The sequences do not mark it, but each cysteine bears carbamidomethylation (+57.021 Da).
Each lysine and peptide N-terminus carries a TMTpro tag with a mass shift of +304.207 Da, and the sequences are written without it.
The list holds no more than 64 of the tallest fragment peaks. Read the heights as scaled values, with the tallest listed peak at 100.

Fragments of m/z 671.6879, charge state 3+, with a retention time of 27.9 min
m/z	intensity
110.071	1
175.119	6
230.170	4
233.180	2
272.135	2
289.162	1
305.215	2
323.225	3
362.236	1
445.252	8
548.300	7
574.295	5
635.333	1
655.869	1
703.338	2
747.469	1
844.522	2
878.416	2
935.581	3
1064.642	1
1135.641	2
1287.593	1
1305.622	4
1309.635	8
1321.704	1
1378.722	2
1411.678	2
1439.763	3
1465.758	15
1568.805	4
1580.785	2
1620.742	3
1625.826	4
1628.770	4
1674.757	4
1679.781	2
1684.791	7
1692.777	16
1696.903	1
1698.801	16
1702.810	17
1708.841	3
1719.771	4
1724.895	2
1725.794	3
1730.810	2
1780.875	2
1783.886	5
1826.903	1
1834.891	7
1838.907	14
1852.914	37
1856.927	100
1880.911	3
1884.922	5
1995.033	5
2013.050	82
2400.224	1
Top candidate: GADSGGEKEEGVNR
How sure: very high, 99%
Calculated mass: 2012.0420 Da; Precursor mass error: -0.1 ppm; Bonds covered: 12 of 13; Protein: Similar to RIKEN cDNA 2610029G23 (Predicted), isoform CRA_a (Pbdc1, A6IV25); Neutral mass: 2012.042 Da; Stretches of unproven order: G6-E7
Peaks accounted for: 175.12 y1, 289.16 y2, 445.25 y4, 574.30 y5, 703.34 y6, 1135.64 y7, 1321.70 y9, 1378.72 y10, 1465.76 y11, 1580.79 y12, 362.24 b1, 548.30 b3, 635.33 b4, 878.42 b7, 655.87 b8²⁺, 1439.76 b9, 1568.81 b10, 1625.83 b11, 1724.90 b12, 272.14 y2-NH3, 1696.90 a12, 2013.05 precursor, 305.22 cleaved tag

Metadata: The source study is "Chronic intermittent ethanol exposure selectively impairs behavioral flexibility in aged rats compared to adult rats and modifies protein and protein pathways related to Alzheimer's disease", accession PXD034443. In terms of species, the sample is from Rattus norvegicus. Conditions of this sample: material: hippocampus; time: young adult (8 weeks old at start); tmt mix: ethanol gavage and water gavage rats; fraction: 12. The digesting enzyme was trypsin. Acquired on Q Exactive HF.